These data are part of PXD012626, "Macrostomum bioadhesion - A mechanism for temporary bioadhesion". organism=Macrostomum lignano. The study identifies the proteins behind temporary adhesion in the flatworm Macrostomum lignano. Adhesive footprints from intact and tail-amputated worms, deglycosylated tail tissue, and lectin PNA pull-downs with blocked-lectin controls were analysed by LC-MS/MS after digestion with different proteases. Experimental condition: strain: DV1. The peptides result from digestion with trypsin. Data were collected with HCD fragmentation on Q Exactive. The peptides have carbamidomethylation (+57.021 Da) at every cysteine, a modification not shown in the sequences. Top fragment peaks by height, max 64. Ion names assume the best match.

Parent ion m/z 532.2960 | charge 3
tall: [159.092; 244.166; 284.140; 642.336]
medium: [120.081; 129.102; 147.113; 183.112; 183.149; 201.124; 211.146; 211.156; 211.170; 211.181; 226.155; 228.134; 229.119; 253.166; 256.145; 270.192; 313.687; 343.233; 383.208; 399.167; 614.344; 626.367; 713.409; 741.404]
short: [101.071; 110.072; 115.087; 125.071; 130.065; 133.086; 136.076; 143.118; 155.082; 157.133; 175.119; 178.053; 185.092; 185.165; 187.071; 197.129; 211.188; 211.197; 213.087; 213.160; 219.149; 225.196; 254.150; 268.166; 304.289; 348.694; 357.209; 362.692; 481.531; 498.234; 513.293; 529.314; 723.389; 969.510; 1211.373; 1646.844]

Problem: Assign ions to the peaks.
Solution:
147.113 y1 +K
244.166 y2 +P
343.233 y3 +V
529.314 y4 +W
626.367 y5 +P
313.687 y5^2+
270.192 b2 +LR
513.293 b4 +WG
642.336 b5 +E
741.404 b6 +V
969.510 b8 +LD
129.102 y1-18
226.155 y2-18
253.166 b2-17
723.389 b6-18
362.692 b6-17^2+
614.344 a5
713.409 a6
185.092 internal DP-28
185.165 internal VL-28
187.071 internal GE
197.129 internal VP
201.124 internal EV-28
213.087 internal DP
213.160 internal VL
229.119 internal EV
256.145 internal PW-28
284.140 internal PW
383.208 internal PWV
399.167 internal DPW
498.234 internal DPWV
159.092 immonium W

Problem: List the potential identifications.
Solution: LRWGEVLDPWVPK (confidence 99%)